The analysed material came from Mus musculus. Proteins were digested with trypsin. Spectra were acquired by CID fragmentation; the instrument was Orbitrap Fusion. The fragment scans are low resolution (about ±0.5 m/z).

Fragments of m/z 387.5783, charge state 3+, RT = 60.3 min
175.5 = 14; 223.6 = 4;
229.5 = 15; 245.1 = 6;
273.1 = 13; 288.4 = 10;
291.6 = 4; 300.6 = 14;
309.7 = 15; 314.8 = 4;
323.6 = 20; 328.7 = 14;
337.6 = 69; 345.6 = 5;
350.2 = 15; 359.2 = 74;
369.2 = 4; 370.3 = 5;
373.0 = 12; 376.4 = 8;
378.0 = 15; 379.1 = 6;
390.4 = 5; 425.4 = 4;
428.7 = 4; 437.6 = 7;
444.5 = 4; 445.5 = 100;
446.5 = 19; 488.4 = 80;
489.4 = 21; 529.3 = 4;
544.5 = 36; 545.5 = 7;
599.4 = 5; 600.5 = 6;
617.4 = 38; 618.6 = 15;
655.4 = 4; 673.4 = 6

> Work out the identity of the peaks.
273.1 b3++
288.4 y2+
337.6 b4++
359.2 y6++
378.0 b5-H2O++
437.6 b6++
445.5 b2+
446.5 b2+ M+1
488.4 y4+
489.4 y4+ M+1
544.5 b3+
545.5 b3+ M+1
600.5 y5-NH3+
617.4 y5+
618.6 y5+ M+1

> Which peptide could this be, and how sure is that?
SK[TMT6plex]VEVTLR - good, 95%

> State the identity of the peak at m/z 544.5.
What appears at m/z 544.5 is b3+, namely the first 3 residues (SKV), charge 1+.

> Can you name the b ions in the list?
b2, b3, b4 and b6.